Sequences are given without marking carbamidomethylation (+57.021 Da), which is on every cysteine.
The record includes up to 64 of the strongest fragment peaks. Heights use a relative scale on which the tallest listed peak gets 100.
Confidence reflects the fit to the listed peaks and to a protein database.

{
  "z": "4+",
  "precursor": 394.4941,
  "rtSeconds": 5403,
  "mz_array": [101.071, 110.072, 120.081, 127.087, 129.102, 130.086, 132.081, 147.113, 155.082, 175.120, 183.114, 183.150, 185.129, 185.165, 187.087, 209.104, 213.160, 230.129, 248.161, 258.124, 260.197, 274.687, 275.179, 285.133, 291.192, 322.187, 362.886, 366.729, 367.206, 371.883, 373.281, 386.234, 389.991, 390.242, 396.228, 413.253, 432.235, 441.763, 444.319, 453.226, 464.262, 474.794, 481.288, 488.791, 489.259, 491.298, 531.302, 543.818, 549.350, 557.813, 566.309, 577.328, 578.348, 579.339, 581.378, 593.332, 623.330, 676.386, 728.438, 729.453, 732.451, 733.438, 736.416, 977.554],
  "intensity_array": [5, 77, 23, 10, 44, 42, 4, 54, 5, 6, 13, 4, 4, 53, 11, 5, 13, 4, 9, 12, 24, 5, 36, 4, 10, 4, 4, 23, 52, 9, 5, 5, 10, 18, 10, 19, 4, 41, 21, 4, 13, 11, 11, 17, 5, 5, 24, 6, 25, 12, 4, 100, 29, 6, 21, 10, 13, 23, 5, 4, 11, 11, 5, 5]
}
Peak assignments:
110.072 → immonium H
147.113 → y1
185.165 → internal IV-CO
367.206 → b3-NH3
129.102 → y1-H2O
130.086 → y1-NH3
441.763 → y8^2
260.197 → y2
366.729 → b7-H2O^2
120.081 → immonium F
581.378 → y5
444.319 → y4
413.253 → y7^2
390.242 → precursor-NH3^4
488.791 → b9-H2O^2
213.160 → internal IV
464.262 → b4-NH3
557.813 → b10-NH3^2
733.438 → b7-NH3
732.451 → b7-H2O
481.288 → b4
593.332 → b11-NH3^2
127.087 → internal GP-CO
389.991 → precursor-H2O^4
291.192 → y5^2
155.082 → internal GP
209.104 → internal HA
977.554 → b9-NH3
491.298 → y9^2
101.071 → a1
373.281 → y3
185.129 → internal AI
566.309 → internal PFHAI
453.226 → internal PFHA
285.133 → internal FH
322.187 → internal HAI
Peptide call: QVRPIVGPFHAILK
Est. probability: 99%
Chemical formula: C75H123N21O16; Monoisotopic mass: 1573.9457 Da; Precursor error: +1.0 ppm; Share of listed intensity explained: 64%; Cleavages seen: 9 of 13; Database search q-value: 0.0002; Taxon: Macaca mulatta; Precursor neutral mass: 1573.947 Da; Order not shown by the fragments: Q1-P4, P8-F9

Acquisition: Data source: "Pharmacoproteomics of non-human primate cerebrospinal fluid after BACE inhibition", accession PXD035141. Sampled organism(s): Macaca mulatta. Sample conditions: material: cerebrospinal fluid. Digest: trypsin. These are HCD spectra acquired on Q Exactive.